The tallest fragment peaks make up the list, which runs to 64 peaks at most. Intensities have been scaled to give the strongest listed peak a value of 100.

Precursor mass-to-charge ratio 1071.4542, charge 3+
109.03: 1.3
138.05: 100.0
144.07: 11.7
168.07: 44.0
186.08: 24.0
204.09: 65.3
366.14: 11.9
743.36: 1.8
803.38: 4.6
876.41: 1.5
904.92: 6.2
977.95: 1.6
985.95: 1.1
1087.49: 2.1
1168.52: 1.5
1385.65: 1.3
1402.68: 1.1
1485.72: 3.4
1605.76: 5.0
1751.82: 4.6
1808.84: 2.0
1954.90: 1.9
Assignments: -
First choice: no reliable match

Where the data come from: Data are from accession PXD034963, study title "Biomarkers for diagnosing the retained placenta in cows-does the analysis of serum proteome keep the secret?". Sample origin: Bos taurus. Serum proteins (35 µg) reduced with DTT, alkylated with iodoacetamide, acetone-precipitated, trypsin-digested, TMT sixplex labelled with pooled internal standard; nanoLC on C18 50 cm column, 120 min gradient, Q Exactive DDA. Sample details: material: serum; time: 12-24 h after calving; mixed groups: retained placenta and physiologic puerperium samples plus pooled internal standard. Enzyme: trypsin. Instrument = Q Exactive.